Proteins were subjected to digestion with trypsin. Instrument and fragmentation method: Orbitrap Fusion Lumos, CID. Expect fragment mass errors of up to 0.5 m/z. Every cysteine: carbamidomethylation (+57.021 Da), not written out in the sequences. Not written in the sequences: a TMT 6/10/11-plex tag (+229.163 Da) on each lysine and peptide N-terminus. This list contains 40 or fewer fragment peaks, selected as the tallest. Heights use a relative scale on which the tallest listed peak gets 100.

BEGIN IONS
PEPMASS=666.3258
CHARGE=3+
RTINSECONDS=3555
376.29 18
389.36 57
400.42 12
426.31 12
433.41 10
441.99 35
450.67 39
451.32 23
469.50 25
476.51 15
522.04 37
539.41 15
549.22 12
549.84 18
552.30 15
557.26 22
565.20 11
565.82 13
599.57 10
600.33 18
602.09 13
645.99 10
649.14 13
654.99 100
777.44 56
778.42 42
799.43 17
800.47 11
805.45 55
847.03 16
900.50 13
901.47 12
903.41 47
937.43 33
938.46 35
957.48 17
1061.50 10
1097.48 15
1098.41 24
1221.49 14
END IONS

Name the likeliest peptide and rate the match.
PVMNQTCCPQYTIR
How sure: 0.99

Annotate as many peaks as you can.
552.30 = y4 | 777.44 = y6 | 937.43 = y7 | 469.50 = y7^2 | 1097.48 = y8 | 549.22 = y8^2 | 599.57 = y9^2 | 426.31 = b2 | 557.26 = b3 | 799.43 = b5 | 900.50 = b6 | 522.04 = b7-18^2 | 389.36 = y3 or y6^2